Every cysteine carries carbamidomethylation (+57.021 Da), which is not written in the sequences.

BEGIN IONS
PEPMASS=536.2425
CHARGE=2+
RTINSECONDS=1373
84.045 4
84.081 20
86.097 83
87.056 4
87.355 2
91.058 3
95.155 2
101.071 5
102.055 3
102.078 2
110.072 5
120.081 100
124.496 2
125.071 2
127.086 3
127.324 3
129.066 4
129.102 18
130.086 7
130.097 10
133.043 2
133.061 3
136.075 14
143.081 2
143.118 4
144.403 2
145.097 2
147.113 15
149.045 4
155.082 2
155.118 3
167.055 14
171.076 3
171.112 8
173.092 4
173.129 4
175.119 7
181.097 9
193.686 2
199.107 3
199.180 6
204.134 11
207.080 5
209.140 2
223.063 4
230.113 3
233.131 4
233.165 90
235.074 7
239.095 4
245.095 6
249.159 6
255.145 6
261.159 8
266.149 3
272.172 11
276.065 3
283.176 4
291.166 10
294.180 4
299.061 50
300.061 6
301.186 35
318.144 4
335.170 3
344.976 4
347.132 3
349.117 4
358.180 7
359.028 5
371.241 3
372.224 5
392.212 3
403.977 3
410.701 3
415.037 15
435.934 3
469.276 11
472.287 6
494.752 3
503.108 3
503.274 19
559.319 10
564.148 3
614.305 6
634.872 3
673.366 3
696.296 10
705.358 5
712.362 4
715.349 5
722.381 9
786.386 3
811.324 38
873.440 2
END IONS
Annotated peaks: 84.08 (K-NH3 immonium), 86.10 (L/I immonium), 120.08 (F immonium), 129.10 (y1-H2O), 130.09 (y1-NH3), 133.04 (C(cam) immonium), 147.11 (y1), 204.13 (y2), 233.17 (a2), 261.16 (b2), 276.07 (internal-DC), 291.17 (y3), 358.18 (b3-H2O), 392.21 (y4), 696.30 (y7), 811.32 (y8)
Rank 1: FIDCGSTSGK (secure, 99%)
Modified residues: only the fixed ones
Chemical formula: C44H70N12O17S
Explained intensity: 48%
Bond coverage: 6 of 9
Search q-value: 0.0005
Precursor neutral mass: 1070.470 Da
Order not fixed by the main ion series: F1-I2, C4-S6
Apparently also in the isolation window: GATGATGPMGPR [z=2] - 129.07 (b2), 175.12 (y1), 230.11 (b3), 272.17 (y2), 614.31 (y6), 715.35 (y7), 786.39 (y8)

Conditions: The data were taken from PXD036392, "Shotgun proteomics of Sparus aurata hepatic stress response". The analysed material came from Sparus aurata. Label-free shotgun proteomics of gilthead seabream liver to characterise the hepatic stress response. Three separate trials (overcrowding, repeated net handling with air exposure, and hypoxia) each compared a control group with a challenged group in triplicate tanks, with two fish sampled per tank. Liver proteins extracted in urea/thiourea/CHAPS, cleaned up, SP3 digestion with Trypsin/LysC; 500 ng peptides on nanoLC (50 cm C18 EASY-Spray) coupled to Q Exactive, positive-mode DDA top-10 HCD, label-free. Recorded for this sample: material: liver; trial: net handling; time: 45 days. Enzyme used for proteolysis: trypsin. Instrument used: Q Exactive.